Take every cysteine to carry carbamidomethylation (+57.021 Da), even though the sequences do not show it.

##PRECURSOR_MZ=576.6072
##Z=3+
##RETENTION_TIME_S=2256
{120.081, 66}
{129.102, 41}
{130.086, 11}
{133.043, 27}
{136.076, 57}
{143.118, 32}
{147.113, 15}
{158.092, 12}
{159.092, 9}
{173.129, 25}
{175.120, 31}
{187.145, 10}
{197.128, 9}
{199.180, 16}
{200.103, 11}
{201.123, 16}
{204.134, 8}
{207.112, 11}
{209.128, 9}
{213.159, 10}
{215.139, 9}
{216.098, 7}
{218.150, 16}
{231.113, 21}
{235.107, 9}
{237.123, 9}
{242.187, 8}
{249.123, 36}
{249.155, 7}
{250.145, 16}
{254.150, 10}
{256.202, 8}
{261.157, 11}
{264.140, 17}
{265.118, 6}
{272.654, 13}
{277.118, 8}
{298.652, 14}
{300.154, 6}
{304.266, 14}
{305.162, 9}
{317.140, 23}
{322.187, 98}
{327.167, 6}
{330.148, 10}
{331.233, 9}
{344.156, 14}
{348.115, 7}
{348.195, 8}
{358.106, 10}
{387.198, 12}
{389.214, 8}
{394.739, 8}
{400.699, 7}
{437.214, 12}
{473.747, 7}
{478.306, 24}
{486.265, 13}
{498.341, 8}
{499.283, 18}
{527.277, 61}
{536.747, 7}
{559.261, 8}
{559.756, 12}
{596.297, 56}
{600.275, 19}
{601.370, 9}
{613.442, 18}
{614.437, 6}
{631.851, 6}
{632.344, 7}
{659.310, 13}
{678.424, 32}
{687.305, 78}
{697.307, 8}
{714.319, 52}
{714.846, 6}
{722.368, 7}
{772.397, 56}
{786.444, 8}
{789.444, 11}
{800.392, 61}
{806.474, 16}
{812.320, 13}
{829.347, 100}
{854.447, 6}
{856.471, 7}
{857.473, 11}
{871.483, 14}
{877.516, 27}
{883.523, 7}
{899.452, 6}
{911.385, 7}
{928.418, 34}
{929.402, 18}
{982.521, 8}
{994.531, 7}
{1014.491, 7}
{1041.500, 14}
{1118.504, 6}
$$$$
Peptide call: RCPLCLVDNYDFR
Assignment confidence: 0.99
Elemental formula: C74H114N22O22S2 | Monoisotopic mass: 1726.7919 Da | Matched intensity: 50% | Bonds covered: 10 of 12 | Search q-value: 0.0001 | Measured neutral mass: 1726.800 Da
Identified fragments:
Imm-F	120.081
Imm-C(cam)	133.043
Imm-Y	136.076
y1-NH3	158.092
y1	175.120
internal-LV	213.159
b4 2+	264.140
y2-NH3	305.162
b2	317.140
y2	322.187
b5 2+	344.156
b6 2+	400.699
y3	437.214
a4	499.283
b4	527.277
y4	600.275
a5	659.310
b5	687.305
y5	714.319
a6	772.397
b6	800.392
y6-NH3	812.320
y6	829.347
b7	899.452
y7-NH3	911.385
y7	928.418
b8	1014.491
y8	1041.500
Looks chimeric with: EFAQTVFLAK, charge 2, m/z 577.32; its peaks: y1 147.113, y2 218.150, b2 277.118, y3 331.233, y4 478.306, y7 806.474, y8 877.516

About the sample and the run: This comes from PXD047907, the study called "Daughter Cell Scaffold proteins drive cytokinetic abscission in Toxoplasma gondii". Sample source (organism): Toxoplasma gondii GT1. Sample details: material: tachyzoites. Peptides were generated by digestion with trypsin. Acquisition was done on Q Exactive.